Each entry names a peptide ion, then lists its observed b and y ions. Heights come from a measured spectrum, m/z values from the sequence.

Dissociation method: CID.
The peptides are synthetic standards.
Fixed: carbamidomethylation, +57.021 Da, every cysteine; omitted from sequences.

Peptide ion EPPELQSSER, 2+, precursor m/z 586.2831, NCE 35
- 473.2354 (1.00) y8++,
- 478.2256 (0.84) y4,
- 606.2842 (0.60) y5,
- 719.3682 (0.25) y6,
- 391.1936 (0.18) y3,
- 227.1026 (0.15) b2,
- 945.4636 (0.13) y8,
- 304.1616 (0.08) y2,
- 175.1190 (0.04) y1,
- 521.7618 (0.03) y9++,
- 848.4108 (0.03) y7

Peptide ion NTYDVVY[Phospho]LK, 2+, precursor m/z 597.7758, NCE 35
- 979.4536 (1.00) y7,
- 816.3903 (0.70) y6,
- 503.2265 (0.46) y3,
- 701.3633 (0.26) y5,
- 216.0979 (0.18) b2,
- 540.7543 (0.18) y8++,
- 692.3250 (0.17) b6,
- 379.1612 (0.16) b3,
- 494.1881 (0.14) b4,
- 935.3546 (0.09) b7,
- 260.1969 (0.08) y2,
- 490.2304 (0.08) y7++,
- 1048.4387 (0.06) b8,
- 602.2949 (0.05) y4,
- 351.1853 (0.02) y5++,
- 1080.5013 (0.01) y8

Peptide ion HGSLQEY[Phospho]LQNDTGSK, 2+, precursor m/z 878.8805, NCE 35
- 1365.5471 (1.00) b11,
- 392.2140 (0.72) y4,
- 862.4265 (0.68) y8,
- 1562.6735 (0.60) y13,
- 1136.4772 (0.54) b9,
- 621.2839 (0.48) y6,
- 1008.4186 (0.46) b8,
- 1105.4562 (0.41) y9,
- 652.3049 (0.38) b6,
- 749.3424 (0.35) y7,
- 1234.4988 (0.35) y10,
- 1475.6414 (0.27) y12,
- 523.2623 (0.25) b5,
- 1250.5201 (0.25) b10,
- 895.3346 (0.24) b7,
- 507.2409 (0.23) y5,
- 810.3511 (0.21) y14++,
- 1619.6948 (0.17) y14,
- 395.2037 (0.16) b4,
- 733.8010 (0.15) b12++,
- 1466.5947 (0.15) b12,
- 291.1663 (0.12) y3,
- 738.3243 (0.11) y12++,
- 1610.6483 (0.11) b14,
- 282.1197 (0.09) b3,
- 805.8278 (0.09) b14++,
- 568.7422 (0.08) b9++,
- 617.7530 (0.08) y10++,
- 1523.6162 (0.08) b13,
- 762.3118 (0.06) b13++,
- 781.8403 (0.06) y13++,
- 375.1748 (0.05) y7++,
- 553.2317 (0.05) y9++,
- 681.7823 (0.05) y11++,
- 625.7637 (0.04) b10++,
- 683.2772 (0.04) b11++,
- 448.1709 (0.03) b7++,
- 431.7169 (0.02) y8++,
- 1362.5574 (0.02) y11

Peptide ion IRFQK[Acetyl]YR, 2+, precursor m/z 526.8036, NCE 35
- 783.4148 (1.00) y5,
- 508.2878 (0.49) y3,
- 878.4883 (0.41) b6,
- 715.4250 (0.32) b5,
- 636.3464 (0.16) y4,
- 470.2616 (0.14) y6++,
- 175.1190 (0.12) y1,
- 270.1924 (0.12) b2,
- 338.1823 (0.11) y2,
- 545.3195 (0.11) b4,
- 417.2609 (0.10) b3,
- 358.2161 (0.06) b5++,
- 439.7478 (0.06) b6++,
- 392.2110 (0.03) y5++,
- 318.6768 (0.02) y4++

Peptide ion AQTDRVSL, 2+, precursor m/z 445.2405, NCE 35
- 690.3781 (1.00) y6,
- 219.1339 (0.56) y2,
- 379.6932 (0.43) b7++,
- 200.1030 (0.38) b2,
- 671.3471 (0.32) b6,
- 758.3792 (0.30) b7,
- 416.1776 (0.20) b4,
- 589.3304 (0.13) y5,
- 132.1019 (0.12) y1,
- 301.1506 (0.07) b3,
- 409.7220 (0.06) y7++,
- 572.2787 (0.05) b5,
- 318.2024 (0.04) y3,
- 336.1772 (0.04) b6++,
- 474.3035 (0.02) y4,
- 345.6927 (0.01) y6++

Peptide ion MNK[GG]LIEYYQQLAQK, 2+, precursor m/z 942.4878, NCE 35
- 1170.5790 (1.00) y9,
- 1283.6631 (0.56) y10,
- 1041.5364 (0.54) y8,
- 878.4730 (0.53) y7,
- 714.3967 (0.41) b5,
- 819.9461 (0.35) y12++,
- 715.4097 (0.32) y6,
- 843.4393 (0.26) b6,
- 1396.7471 (0.24) y11,
- 1006.5026 (0.23) b7,
- 601.3126 (0.19) b4,
- 1538.7672 (0.19) b11,
- 488.2286 (0.16) b3,
- 876.9676 (0.16) y13++,
- 1169.5659 (0.15) b8,
- 1609.8043 (0.13) b12,
- 698.8772 (0.12) y11++,
- 1297.6245 (0.12) b9,
- 346.2085 (0.11) y3,
- 587.3511 (0.11) y5,
- 459.2926 (0.09) y4,
- 869.4351 (0.09) b13++,
- 1425.6831 (0.09) b10,
- 1737.8629 (0.05) b13,
- 713.3452 (0.04) b10++,
- 769.8872 (0.03) b11++,
- 805.4058 (0.03) b12++,
- 585.2866 (0.02) b8++,
- 585.7931 (0.01) y9++,
- 642.3351 (0.01) y10++,
- 649.3159 (0.01) b9++,
- 1638.8850 (0.01) y12

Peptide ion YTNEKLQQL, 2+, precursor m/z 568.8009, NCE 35
- 877.4414 (1.00) b7,
- 503.2536 (0.83) b8++,
- 872.4836 (0.82) y7,
- 265.1183 (0.31) b2,
- 629.3981 (0.27) y5,
- 749.3828 (0.27) b6,
- 260.1605 (0.23) y2,
- 436.7455 (0.23) y7++,
- 508.2038 (0.22) b4,
- 636.2988 (0.18) b5,
- 758.4407 (0.17) y6,
- 439.2243 (0.13) b7++,
- 487.2693 (0.12) y8++,
- 501.3031 (0.12) y4,
- 1005.5000 (0.11) b8,
- 388.2191 (0.09) y3,
- 973.5313 (0.07) y8,
- 379.1612 (0.04) b3,
- 379.7240 (0.01) y6++

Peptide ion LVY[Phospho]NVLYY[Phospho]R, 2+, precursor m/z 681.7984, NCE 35
- 694.2960 (1.00) y4,
- 581.2119 (0.94) y3,
- 1150.4370 (0.62) y7,
- 669.3008 (0.52) b5,
- 625.2563 (0.50) y8++,
- 418.1486 (0.35) y2,
- 782.3848 (0.35) b6,
- 907.4073 (0.29) y6,
- 456.1894 (0.21) b3,
- 570.2324 (0.21) b4,
- 793.3644 (0.21) y5,
- 945.4481 (0.11) b7,
- 1188.4778 (0.11) b8,
- 575.7222 (0.08) y7++,
- 213.1598 (0.04) b2,
- 1249.5054 (0.02) y8,
- 347.6516 (0.01) y4++,
- 454.2073 (0.01) y6++

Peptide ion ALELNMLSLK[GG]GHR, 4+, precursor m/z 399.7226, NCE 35
- 406.2303 (1.00) y6++,
- 462.7723 (0.40) y7++,
- 471.2540 (0.32) y11+++,
- 672.3385 (0.28) b6,
- 528.2925 (0.16) y8++,
- 541.2980 (0.15) b5,
- 185.1284 (0.14) b2,
- 428.2398 (0.12) y10+++,
- 362.7143 (0.10) y5++,
- 306.1722 (0.09) y4++,
- 369.1993 (0.09) y3,
- 390.5451 (0.09) y9+++,
- 308.8506 (0.08) y7+++,
- 508.9487 (0.08) y12+++,
- 352.5308 (0.06) y8+++,
- 611.3372 (0.05) y4,
- 585.3140 (0.04) y9++,
- 312.1779 (0.03) y2,
- 314.1711 (0.03) b3,
- 175.1190 (0.02) y1,
- 427.2551 (0.02) b4,
- 641.8561 (0.02) y10++

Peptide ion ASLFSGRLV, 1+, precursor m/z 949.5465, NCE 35
- 719.3835 (1.00) b7,
- 832.4676 (0.39) b8,
- 531.3250 (0.10) y5,
- 791.4774 (0.10) y7,
- 678.3933 (0.06) y6,
- 419.2289 (0.05) b4,
- 444.2929 (0.04) y4,
- 387.2714 (0.03) y3,
- 506.2609 (0.03) b5,
- 563.2824 (0.03) b6,
- 878.5094 (0.03) y8

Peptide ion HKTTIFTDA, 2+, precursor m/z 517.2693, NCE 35
- 472.7455 (1.00) b8++,
- 728.4090 (0.27) b6,
- 581.3406 (0.20) b5,
- 453.1980 (0.19) y4,
- 829.4567 (0.12) b7,
- 415.2320 (0.10) b7++,
- 306.1296 (0.09) y3,
- 468.2565 (0.07) b4,
- 205.0819 (0.06) y2,
- 266.1612 (0.04) b2,
- 768.3774 (0.04) y7,
- 896.4724 (0.04) y8,
- 364.7081 (0.03) b6++,
- 367.2088 (0.02) b3,
- 566.2820 (0.01) y5